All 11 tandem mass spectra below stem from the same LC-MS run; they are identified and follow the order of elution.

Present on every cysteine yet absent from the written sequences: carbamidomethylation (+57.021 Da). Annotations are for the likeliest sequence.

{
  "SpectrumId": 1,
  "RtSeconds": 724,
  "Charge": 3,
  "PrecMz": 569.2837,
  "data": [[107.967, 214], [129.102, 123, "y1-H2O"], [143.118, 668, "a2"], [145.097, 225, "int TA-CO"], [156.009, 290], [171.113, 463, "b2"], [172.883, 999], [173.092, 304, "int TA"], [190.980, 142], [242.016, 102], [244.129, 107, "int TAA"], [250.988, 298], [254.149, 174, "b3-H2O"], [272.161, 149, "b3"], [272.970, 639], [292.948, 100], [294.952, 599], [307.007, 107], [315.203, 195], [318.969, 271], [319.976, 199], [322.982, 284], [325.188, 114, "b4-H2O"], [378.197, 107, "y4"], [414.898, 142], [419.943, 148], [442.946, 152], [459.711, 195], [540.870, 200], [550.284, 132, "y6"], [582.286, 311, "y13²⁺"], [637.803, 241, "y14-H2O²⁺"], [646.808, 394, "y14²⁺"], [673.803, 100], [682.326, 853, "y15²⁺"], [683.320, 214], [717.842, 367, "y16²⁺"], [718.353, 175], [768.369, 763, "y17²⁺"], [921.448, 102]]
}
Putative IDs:
- AVTAAEGGKENGAATGSSK: 0.90
Molecular formula: C68H116N22O29
Theoretical neutral mass: 1704.8279 Da
Bonds covered: 7 of 18

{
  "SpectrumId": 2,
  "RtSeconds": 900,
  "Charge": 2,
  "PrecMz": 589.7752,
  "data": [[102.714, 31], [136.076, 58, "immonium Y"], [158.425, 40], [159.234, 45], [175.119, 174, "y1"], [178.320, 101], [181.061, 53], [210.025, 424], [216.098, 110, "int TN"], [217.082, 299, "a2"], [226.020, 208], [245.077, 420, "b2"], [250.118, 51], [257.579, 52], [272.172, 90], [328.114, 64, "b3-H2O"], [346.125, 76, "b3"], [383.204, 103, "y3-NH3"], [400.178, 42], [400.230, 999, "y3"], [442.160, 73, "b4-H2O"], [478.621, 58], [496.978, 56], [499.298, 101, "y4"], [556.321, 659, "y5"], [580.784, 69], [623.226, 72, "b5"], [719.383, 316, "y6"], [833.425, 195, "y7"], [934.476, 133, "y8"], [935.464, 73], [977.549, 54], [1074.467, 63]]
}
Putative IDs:
- DETNYGVPQR: 0.99
Molecular formula: C49H75N15O19
Theoretical neutral mass: 1177.5364 Da
Bonds covered: 7 of 9

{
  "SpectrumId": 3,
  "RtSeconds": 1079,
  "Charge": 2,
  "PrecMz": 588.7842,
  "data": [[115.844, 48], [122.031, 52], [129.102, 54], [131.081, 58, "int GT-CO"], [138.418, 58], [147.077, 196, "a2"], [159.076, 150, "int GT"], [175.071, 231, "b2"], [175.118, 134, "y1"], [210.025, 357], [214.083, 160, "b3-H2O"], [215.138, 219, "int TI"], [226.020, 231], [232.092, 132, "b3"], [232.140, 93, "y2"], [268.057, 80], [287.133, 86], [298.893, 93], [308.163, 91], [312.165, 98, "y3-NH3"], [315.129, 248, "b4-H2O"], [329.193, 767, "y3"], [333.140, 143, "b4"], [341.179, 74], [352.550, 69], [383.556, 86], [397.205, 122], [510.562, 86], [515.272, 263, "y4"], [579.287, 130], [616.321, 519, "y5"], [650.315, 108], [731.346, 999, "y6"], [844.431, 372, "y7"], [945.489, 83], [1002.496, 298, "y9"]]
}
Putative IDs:
- SSGTIDTWPGR: 0.99
Molecular formula: C50H77N15O18
Theoretical neutral mass: 1175.5571 Da
Bonds covered: 9 of 10

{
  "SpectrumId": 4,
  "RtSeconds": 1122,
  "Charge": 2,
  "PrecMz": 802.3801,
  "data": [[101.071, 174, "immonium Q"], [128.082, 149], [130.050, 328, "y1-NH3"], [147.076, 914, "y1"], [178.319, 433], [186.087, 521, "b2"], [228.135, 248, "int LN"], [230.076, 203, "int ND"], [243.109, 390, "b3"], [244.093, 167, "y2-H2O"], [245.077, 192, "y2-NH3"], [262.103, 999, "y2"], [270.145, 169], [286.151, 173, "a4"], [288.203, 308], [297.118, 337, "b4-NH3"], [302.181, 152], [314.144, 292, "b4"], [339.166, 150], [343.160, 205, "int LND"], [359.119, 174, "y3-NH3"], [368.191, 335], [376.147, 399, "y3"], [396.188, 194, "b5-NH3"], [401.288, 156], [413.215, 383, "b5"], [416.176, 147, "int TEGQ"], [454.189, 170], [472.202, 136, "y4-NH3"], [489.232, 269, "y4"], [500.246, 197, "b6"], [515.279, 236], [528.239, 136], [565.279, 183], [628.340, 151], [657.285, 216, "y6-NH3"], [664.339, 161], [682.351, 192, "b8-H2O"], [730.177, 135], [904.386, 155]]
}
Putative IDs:
- GQGAVSTVTEGQLNDQ: 0.99
Molecular formula: C64H106N20O28
Theoretical neutral mass: 1602.7485 Da
Bonds covered: 9 of 15

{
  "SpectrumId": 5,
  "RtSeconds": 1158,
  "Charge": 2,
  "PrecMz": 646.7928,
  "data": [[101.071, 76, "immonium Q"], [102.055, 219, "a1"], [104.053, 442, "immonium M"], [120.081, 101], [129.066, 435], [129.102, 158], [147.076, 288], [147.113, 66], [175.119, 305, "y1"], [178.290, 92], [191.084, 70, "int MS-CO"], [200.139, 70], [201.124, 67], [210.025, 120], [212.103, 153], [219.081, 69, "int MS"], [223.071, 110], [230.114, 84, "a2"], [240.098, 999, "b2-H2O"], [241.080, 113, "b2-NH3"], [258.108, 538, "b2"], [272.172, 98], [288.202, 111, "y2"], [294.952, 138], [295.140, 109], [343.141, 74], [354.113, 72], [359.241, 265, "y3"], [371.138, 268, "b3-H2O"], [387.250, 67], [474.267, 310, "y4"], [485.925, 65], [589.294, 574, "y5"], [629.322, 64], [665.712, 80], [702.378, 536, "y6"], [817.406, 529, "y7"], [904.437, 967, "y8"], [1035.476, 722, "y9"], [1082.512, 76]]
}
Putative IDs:
- EQMSDIDDAIR: 0.99
Molecular formula: C51H85N15O22S
Theoretical neutral mass: 1291.5714 Da
Bonds covered: 9 of 10

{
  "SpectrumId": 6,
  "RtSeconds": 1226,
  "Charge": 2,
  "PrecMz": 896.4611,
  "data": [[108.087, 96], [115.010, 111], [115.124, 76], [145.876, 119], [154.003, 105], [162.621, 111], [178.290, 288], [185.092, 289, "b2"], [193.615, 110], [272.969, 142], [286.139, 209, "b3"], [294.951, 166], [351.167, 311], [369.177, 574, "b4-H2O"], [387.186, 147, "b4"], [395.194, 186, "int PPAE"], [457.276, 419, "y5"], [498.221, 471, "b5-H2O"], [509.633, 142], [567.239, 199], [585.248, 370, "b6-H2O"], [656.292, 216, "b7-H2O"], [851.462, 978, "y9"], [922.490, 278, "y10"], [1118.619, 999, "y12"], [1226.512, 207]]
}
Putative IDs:
- [Acetyl]-AATTESAPVAPPAEPAAAK: 0.90
Molecular formula: C78H126N20O28
Theoretical neutral mass: 1790.9050 Da
Bonds covered: 7 of 18

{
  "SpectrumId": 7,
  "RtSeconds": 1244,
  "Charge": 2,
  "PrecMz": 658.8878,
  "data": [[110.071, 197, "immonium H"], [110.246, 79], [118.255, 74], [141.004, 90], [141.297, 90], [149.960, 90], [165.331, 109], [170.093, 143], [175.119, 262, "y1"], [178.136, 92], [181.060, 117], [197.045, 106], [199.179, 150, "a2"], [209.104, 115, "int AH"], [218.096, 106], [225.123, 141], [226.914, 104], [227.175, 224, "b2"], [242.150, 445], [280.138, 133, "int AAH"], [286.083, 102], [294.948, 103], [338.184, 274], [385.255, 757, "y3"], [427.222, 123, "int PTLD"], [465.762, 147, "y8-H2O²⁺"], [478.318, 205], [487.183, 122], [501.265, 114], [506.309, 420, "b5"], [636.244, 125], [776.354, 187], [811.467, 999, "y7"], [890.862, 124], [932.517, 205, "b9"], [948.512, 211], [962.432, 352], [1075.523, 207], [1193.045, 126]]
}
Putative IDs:
- ILAAHPTLDPLR: 0.90
Molecular formula: C60H101N17O16
Theoretical neutral mass: 1315.7612 Da
Bonds covered: 4 of 11

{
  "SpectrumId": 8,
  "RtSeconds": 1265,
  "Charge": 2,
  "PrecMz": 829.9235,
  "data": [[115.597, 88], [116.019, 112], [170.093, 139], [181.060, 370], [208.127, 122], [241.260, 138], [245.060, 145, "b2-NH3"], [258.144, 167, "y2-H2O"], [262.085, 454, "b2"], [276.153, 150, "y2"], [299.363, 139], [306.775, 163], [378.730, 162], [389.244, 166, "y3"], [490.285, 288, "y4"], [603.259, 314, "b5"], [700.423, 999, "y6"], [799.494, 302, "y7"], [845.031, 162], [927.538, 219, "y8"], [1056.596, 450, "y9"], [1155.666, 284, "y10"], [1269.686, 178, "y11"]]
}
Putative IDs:
- NM[Oxidation]QNVEQVPLTLEK: 0.99
Molecular formula: C70H119N19O25S
Theoretical neutral mass: 1657.8345 Da
Bonds covered: 10 of 13

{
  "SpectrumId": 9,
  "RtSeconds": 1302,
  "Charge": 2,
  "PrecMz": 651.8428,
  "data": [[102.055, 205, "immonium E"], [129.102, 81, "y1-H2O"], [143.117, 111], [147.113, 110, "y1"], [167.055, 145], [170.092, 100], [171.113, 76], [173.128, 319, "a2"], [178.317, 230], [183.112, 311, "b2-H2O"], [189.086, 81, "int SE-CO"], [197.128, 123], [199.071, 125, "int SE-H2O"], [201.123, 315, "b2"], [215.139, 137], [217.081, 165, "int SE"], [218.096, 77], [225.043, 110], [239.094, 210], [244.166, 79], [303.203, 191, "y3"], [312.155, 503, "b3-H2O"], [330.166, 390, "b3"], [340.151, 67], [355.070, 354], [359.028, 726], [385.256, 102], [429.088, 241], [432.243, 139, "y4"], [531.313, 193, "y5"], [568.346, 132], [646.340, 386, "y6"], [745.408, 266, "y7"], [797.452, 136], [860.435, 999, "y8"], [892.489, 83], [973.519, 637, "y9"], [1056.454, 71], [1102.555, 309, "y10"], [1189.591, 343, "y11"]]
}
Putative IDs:
- LSEIDVDVEGVK: 0.99
Molecular formula: C56H95N13O22
Theoretical neutral mass: 1301.6715 Da
Bonds covered: 10 of 11

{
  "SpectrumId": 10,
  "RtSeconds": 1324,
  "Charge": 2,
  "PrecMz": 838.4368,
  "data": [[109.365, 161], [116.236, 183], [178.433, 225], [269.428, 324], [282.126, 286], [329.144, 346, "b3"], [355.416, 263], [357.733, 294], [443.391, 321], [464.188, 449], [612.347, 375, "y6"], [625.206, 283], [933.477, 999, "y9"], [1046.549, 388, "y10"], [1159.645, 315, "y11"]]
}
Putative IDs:
- QAETSLLGYTPAATPR: 0.90
Molecular formula: C73H118N20O25
Theoretical neutral mass: 1674.8577 Da
Bonds covered: 5 of 15

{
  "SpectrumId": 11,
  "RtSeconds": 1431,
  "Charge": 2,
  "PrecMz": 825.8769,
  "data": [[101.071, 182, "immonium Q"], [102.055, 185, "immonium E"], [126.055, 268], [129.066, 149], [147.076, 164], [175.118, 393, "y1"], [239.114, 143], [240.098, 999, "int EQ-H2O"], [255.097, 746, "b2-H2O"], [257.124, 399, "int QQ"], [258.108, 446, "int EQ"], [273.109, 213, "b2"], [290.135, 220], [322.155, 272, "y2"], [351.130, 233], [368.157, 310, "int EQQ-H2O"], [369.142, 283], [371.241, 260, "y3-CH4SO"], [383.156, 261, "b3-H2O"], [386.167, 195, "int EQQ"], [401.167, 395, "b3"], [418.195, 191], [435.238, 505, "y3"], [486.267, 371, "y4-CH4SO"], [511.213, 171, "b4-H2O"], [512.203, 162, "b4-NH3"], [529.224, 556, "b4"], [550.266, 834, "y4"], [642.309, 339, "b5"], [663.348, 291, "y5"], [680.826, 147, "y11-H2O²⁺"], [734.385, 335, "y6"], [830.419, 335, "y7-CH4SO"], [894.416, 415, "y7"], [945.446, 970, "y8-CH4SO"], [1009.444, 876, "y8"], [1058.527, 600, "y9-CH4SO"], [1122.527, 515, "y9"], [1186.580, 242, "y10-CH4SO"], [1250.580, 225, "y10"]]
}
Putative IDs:
- [Acetyl]-TEQQLDCALDLM[Oxidation]R: 0.99
Molecular formula: C66H111N19O26S2
Theoretical neutral mass: 1649.7389 Da
Bonds covered: 11 of 12

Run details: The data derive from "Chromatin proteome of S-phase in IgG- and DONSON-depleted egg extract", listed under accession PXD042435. The sample derives from Xenopus laevis. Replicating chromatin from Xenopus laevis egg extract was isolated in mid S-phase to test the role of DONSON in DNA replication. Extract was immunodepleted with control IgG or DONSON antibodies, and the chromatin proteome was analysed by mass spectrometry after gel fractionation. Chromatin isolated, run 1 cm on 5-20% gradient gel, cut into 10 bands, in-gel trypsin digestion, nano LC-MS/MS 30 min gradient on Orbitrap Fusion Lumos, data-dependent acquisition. The sample: material: egg extract replicating chromatin; fraction: band 10. For digestion, trypsin was used. Which instrument? Orbitrap Fusion Lumos.